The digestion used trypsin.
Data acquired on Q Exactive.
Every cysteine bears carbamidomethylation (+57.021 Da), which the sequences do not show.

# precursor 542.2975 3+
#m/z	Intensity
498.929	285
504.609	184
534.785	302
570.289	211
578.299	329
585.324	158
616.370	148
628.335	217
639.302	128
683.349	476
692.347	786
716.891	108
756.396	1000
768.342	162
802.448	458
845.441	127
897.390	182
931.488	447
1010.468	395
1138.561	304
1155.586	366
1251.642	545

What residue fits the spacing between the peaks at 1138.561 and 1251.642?
Spacing 113.081 -> leucine or isoleucine (L/I), residue mass 113.084.

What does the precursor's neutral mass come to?
From (m/z − 1.00728) × 3 we get 1623.871 Da.

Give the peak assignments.
534.79 (y8²⁺); 578.30 (y9²⁺); 616.37 (y5); 683.35 (y11-H2O²⁺); 692.35 (y11²⁺); 756.40 (y12²⁺); 802.45 (y6); 931.49 (y7); 1138.56 (b9); 1155.59 (y9); 1251.64 (b10)

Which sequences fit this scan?
IKEVSHEWELINK, 99%